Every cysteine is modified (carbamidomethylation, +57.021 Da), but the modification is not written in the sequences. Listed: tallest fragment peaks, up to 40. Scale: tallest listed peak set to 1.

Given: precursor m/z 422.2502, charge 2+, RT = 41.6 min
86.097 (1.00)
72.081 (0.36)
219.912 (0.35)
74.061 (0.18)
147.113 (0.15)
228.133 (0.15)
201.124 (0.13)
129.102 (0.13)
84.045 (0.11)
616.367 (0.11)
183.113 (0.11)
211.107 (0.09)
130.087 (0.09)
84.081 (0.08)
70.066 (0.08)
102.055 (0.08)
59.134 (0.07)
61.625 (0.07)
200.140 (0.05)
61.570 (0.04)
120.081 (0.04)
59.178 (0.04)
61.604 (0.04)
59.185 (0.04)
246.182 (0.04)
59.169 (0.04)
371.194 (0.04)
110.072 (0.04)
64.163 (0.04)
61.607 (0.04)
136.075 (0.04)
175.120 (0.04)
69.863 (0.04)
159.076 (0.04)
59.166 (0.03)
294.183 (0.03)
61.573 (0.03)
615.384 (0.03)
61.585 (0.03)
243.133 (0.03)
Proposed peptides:
  LNLEQVK - 0.70
  NLNLELK - 0.05
More than one sequence is compatible with the scan.
Peak annotations (first sequence): 86.097 is immonium L/I, 72.081 is immonium V, 147.113 is y1, 228.133 is b2, 129.102 is y1-H2O, 84.045 is immonium E-H2O, 616.367 is y5, 211.107 is b2-NH3, 130.087 is y1-NH3, 84.081 is immonium K-NH3, 102.055 is immonium E, 200.140 is a2, 246.182 is y2, 371.194 is LEQ internal, 243.133 is LE internal

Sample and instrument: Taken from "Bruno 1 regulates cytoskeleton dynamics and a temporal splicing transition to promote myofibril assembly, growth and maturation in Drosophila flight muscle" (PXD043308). Species: Drosophila melanogaster. Protein digestion was performed with trypsin. Fragment spectra were generated by HCD and measured on Q Exactive HF.